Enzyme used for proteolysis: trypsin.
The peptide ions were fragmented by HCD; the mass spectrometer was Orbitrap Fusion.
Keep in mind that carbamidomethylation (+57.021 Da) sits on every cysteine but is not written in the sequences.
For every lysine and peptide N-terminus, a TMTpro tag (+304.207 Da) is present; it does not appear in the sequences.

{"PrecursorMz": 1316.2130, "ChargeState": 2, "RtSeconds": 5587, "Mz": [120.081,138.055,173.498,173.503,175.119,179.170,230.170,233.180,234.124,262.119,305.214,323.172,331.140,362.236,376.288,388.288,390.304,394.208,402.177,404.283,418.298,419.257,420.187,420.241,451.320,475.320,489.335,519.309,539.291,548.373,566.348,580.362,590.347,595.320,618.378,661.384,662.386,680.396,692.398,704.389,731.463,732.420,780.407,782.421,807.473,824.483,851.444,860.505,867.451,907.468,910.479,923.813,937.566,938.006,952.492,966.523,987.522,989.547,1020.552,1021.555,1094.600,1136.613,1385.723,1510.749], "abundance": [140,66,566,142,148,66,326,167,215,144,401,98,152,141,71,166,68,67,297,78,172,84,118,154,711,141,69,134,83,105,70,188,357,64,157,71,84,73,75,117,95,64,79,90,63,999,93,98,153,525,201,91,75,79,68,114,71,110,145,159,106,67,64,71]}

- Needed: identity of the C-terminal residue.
  K, that is, lysine.

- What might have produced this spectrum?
  1. GLDTTDIGTCAITAIPFEK (firm)

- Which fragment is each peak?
  120.081 is Imm-F, 305.214 is whole tag, 362.236 is b1, 451.320 is y1, 475.320 is b2, 580.362 is y2, 590.347 is b3, 824.483 is y4, 907.468 is b6, 937.566 is y5, 1020.552 is b7, 1021.555 is b7 iso1

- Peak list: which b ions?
  b1, b2, b3, b6 and b7.

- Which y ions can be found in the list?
  y1, y2, y4 and y5.

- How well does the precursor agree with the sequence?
  Expected m/z 1316.2134; deviation -0.3 ppm.

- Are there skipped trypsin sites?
  None were missed.